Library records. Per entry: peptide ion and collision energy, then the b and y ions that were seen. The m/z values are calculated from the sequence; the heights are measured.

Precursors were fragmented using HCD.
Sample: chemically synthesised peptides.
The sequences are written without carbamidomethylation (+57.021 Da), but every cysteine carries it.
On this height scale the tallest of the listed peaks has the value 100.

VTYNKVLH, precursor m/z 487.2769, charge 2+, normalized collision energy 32
- 156.077 -- 100 <y1>
- 201.123 -- 32 <b2>
- 269.161 -- 37 <y2>
- 305.687 -- 6 <y5++>
- 368.229 -- 20 <y3>
- 387.219 -- 35 <y6++>
- 437.743 -- 64 <y7++>
- 496.324 -- 16 <y4>
- 606.325 -- 16 <b5>
- 610.367 -- 41 <y5>
- 705.393 -- 11 <b6>
- 773.430 -- 53 <y6>
- 818.477 -- 7 <b7>
- 874.478 -- 34 <y7>

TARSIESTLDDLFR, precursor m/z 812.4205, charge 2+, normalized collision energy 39
- 173.092 -- 18 <b2>
- 175.119 -- 78 <y1>
- 322.187 -- 13 <y2>
- 329.193 -- 22 <b3>
- 416.225 -- 7 <b4>
- 423.719 -- 2 <b8++>
- 435.271 -- 100 <y3>
- 529.309 -- 5 <b5>
- 550.298 -- 64 <y4>
- 658.352 -- 22 <b6>
- 665.325 -- 9 <y5>
- 726.378 -- 5 <y12++>
- 745.384 -- 5 <b7>
- 761.897 -- 5 <y13++>
- 778.409 -- 7 <y6>
- 846.432 -- 15 <b8>
- 879.457 -- 11 <y7>
- 959.516 -- 5 <b9>
- 966.489 -- 31 <y8>
- 1074.543 -- 33 <b10>
- 1095.532 -- 27 <y9>
- 1189.570 -- 71 <b11>
- 1208.616 -- 13 <y10>
- 1295.648 -- 25 <y11>
- 1302.654 -- 7 <b12>

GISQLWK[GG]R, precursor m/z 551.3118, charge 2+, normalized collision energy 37
- 171.113 -- 31 <b2>
- 175.119 -- 43 <y1>
- 258.145 -- 9 <b3>
- 386.203 -- 5 <b4>
- 417.257 -- 32 <y2>
- 603.336 -- 97 <y3>
- 716.420 -- 100 <y4>
- 844.479 -- 25 <y5>
- 931.511 -- 87 <y6>

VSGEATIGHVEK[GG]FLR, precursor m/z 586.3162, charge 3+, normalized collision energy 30
- 175.119 -- 5 <y1>
- 187.108 -- 19 <b2>
- 244.129 -- 2 <b3>
- 288.203 -- 1 <y2>
- 373.172 -- 2 <b4>
- 435.271 -- 2 <y3>
- 521.793 -- 7 <y7++>
- 550.304 -- 14 <y8++>
- 606.846 -- 10 <y9++>
- 657.370 -- 17 <y10++>
- 677.409 -- 4 <y4>
- 692.888 -- 30 <y11++>
- 757.410 -- 9 <y12++>
- 785.920 -- 77 <y13++>
- 806.452 -- 8 <y5>
- 829.436 -- 100 <y14++>
- 852.421 -- 2 <b9>
- 905.520 -- 9 <y6>
- 1042.579 -- 6 <y7>
- 1099.601 -- 18 <y8>
- 1212.685 -- 3 <y9>
- 1313.732 -- 1 <y10>

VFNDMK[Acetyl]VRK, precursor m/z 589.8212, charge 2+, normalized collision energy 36
- 147.113 -- 9 <y1>
- 247.144 -- 17 <b2>
- 303.214 -- 11 <y2>
- 352.218 -- 6 <y5++>
- 402.282 -- 11 <y3>
- 409.731 -- 5 <y6++>
- 466.753 -- 15 <y7++>
- 540.287 -- 22 <y8++>
- 572.388 -- 23 <y4>
- 703.428 -- 44 <y5>
- 818.455 -- 41 <y6>
- 932.498 -- 100 <y7>
- 1079.567 -- 26 <y8>

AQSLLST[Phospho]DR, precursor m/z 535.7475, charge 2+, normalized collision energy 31
- 175.119 -- 22 <y1>
- 200.103 -- 93 <b2>
- 287.135 -- 33 <b3>
- 290.146 -- 29 <y2>
- 336.142 -- 3 <y5++>
- 392.684 -- 1 <y6++>
- 400.219 -- 5 <b4>
- 471.160 -- 3 <y3>
- 500.229 -- 1 <y8++>
- 513.303 -- 2 <b5>
- 558.192 -- 21 <y4>
- 671.276 -- 43 <y5>
- 784.360 -- 24 <y6>
- 871.392 -- 100 <y7>

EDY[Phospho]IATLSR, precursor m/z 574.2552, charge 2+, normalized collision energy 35
- 175.119 -- 21 <y1>
- 245.077 -- 7 <b2>
- 262.151 -- 17 <y2>
- 375.235 -- 21 <y3>
- 476.283 -- 47 <y4>
- 488.106 -- 10 <b3>
- 547.320 -- 100 <y5>
- 660.404 -- 30 <y6>
- 903.434 -- 12 <y7>
- 1018.461 -- 3 <y8>

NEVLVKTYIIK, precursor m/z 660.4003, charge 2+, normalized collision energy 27
- 147.113 -- 38 <y1>
- 244.093 -- 100 <b2>
- 260.197 -- 34 <y2>
- 342.208 -- 1 <b6++>
- 343.161 -- 99 <b3>
- 373.281 -- 5 <y3>
- 432.781 -- 3 <y7++>
- 456.245 -- 39 <b4>
- 474.263 -- 2 <b8++>
- 489.323 -- 11 <y8++>
- 530.805 -- 2 <b9++>
- 536.344 -- 8 <y4>
- 538.858 -- 79 <y9++>
- 555.314 -- 19 <b5>
- 587.348 -- 2 <b10++>
- 603.379 -- 17 <y10++>
- 637.392 -- 23 <y5>
- 683.409 -- 2 <b6>
- 765.487 -- 50 <y6>
- 784.456 -- 5 <b7>
- 864.555 -- 61 <y7>
- 947.520 -- 10 <b8>
- 977.639 -- 90 <y8>
- 1060.604 -- 26 <b9>
- 1076.708 -- 37 <y9>
- 1173.688 -- 14 <b10>

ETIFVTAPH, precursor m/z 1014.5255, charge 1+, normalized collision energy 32
- 156.077 -- 40 <y1>
- 231.098 -- 5 <b2>
- 253.130 -- 100 <y2>
- 324.167 -- 13 <y3>
- 344.182 -- 21 <b3>
- 425.214 -- 15 <y4>
- 491.250 -- 13 <b4>
- 524.283 -- 6 <y5>
- 590.318 -- 4 <b5>
- 671.351 -- 4 <y6>
- 691.366 -- 2 <b6>
- 762.403 -- 2 <b7>